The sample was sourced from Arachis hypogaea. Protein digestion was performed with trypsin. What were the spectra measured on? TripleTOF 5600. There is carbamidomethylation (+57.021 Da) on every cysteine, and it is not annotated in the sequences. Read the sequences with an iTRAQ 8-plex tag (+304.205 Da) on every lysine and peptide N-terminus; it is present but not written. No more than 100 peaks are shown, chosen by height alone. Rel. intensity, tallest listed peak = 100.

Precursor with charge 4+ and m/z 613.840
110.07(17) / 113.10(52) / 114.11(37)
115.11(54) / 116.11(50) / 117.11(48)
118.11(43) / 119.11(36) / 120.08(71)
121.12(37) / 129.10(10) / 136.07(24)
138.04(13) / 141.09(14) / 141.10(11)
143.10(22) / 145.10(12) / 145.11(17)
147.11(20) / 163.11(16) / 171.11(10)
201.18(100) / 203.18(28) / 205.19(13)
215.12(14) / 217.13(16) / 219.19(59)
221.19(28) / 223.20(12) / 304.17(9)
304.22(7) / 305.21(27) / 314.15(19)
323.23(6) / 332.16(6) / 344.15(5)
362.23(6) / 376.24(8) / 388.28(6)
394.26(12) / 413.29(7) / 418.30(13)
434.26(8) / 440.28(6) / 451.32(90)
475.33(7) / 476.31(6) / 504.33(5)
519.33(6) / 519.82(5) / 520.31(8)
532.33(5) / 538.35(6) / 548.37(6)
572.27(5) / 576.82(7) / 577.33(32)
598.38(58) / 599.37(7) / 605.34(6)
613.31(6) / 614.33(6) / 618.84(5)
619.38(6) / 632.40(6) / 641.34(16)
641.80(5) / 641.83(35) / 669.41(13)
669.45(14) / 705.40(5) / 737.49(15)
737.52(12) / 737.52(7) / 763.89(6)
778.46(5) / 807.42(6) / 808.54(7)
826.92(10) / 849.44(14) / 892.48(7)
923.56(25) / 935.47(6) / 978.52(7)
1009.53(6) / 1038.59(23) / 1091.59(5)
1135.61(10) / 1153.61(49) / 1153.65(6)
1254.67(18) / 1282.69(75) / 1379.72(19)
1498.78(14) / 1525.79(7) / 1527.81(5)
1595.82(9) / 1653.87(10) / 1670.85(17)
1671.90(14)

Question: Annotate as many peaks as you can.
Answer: {"451.32": "y1 +K", "598.38": "y2 +F", "669.41": "y3 +A", "737.52": "b1 +K", "808.54": "b2 +A", "923.56": "b3 +D", "1038.59": "b4 +D", "519.82": "b4(2+)", "1153.65": "b5 +D", "577.33": "b5(2+)", "1282.69": "b6 +E", "641.83": "b6(2+)", "1379.72": "b7 +P", "763.89": "b8(2+) +F", "807.42": "b9(2+) +S", "1670.85": "b10 +G", "892.48": "b11(2+) +L", "1135.61": "b5-H2O", "1595.82": "b9-H2O", "826.92": "b10-H2O(2+)", "1254.67": "a6", "314.15": "internal PFS-H2O", "332.16": "internal PFS", "305.21": "whole tag", "113.10": "tag reporter", "114.11": "tag reporter", "115.11": "tag reporter", "116.11": "tag reporter", "117.11": "tag reporter", "118.11": "tag reporter", "119.11": "tag reporter", "121.12": "tag reporter"}

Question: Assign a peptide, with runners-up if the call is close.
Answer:
  KADDDEPFSGLAFK (confidence 0.99)